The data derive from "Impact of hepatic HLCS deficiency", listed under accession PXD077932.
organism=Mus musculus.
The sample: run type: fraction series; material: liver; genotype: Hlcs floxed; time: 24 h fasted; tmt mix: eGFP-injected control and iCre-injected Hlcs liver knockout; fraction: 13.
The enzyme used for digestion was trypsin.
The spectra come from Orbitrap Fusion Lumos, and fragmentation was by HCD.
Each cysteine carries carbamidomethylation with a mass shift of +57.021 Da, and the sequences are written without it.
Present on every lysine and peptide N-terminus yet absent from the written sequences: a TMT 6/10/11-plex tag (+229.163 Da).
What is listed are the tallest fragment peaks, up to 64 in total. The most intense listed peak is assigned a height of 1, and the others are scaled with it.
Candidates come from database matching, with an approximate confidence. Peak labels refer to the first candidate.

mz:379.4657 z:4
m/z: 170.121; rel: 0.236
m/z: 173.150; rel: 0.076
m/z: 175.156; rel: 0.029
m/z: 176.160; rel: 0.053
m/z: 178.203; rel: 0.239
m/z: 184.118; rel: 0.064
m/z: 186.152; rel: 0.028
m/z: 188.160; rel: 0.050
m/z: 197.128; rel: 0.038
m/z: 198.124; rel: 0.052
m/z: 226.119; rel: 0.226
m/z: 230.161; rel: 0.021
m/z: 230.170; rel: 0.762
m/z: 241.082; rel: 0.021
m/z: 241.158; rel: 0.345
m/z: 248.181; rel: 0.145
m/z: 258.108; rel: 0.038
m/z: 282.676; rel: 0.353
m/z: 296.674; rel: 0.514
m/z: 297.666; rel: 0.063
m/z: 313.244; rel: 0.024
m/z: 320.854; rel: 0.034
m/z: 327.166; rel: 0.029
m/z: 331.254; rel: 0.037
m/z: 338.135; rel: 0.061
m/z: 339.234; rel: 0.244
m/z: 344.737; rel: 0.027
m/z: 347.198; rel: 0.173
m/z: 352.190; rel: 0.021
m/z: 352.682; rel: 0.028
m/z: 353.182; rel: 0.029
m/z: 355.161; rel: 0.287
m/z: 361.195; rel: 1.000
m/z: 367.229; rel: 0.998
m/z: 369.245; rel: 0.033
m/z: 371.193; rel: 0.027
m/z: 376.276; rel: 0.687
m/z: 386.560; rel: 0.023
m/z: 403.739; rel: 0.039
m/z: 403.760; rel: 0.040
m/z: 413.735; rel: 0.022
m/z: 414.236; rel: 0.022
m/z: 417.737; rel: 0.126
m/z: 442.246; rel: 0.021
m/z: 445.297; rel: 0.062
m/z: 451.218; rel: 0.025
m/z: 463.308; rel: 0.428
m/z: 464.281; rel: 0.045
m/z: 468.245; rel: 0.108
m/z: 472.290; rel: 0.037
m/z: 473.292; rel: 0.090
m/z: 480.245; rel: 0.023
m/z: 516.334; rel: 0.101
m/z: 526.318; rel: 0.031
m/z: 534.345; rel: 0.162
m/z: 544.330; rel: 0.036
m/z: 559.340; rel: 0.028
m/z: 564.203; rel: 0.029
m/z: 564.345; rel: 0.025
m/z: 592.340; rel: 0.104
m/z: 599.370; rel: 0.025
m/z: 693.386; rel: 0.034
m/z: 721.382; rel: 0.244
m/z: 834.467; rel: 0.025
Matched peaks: 376.276 [y1], 463.308 [y2], 534.345 [y3], 367.229 [b1], 184.118 [b1++], 464.281 [b2], 592.340 [b3], 296.674 [b3++], 721.382 [b4], 361.195 [b4++], 834.467 [b5], 417.737 [b5++], 445.297 [y2-H2O], 516.334 [y3-H2O], 352.190 [b4-H2O++], 352.682 [b4-NH3++], 339.234 [a1], 564.345 [a3], 693.386 [a4], 198.124 [internal PQ-CO], 226.119 [internal PQ], 258.108 [internal QE], 353.182 [internal QEL-H2O], 355.161 [internal PQE], 371.193 [internal QEL], 468.245 [internal PQEL], 230.170 [tag ion]
Putative IDs:
#1 HPQELM(+15.99)ASK	99%
Molecular formula: C60[13C]8H113N15[15N]2O19S
Theoretical neutral mass: 1513.8328 Da
Error: +0.6 ppm
Explained intensity: 71%
Backbone bonds with an ion: 8 of 8
From protein: Pyrethroid hydrolase Ces2e (Ces2e, Q8BK48)
Location: 322-330
Organism: Mus musculus
Precursor neutral mass: 1513.834 Da
Order not fixed by the main ion series: none